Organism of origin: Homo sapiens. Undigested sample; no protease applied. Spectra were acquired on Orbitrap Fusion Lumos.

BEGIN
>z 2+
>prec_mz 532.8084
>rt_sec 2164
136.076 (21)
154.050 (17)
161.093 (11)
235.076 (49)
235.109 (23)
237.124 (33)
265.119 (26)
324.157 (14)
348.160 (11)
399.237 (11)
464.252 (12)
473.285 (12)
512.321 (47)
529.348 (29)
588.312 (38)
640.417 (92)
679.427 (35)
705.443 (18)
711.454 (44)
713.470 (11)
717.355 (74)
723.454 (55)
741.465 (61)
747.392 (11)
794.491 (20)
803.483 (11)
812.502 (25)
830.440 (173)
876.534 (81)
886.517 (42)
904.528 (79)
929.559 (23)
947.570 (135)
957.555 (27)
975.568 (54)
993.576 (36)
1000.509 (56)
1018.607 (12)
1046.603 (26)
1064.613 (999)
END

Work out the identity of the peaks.
136.08	imm Y
161.09	y2
324.16	y3
399.24	b3
464.25	int. KTYA
512.32	b4
640.42	b5
713.47	a6
723.45	b6-H2O
741.47	b6
876.53	a7
886.52	b7-H2O
904.53	b7
947.57	a8
957.56	b8-H2O
975.57	b8
1064.61	p

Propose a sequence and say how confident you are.
REILKTYAA
ID confidence: firm
Alternatives: n/a
Probable second peptide in the scan: SM(+15.99)LEDVQRA, charge 2, m/z 532.76; its peaks: b2 235.08, b3 348.16, y4 473.29, y5 588.31, y6 717.36, y7 830.44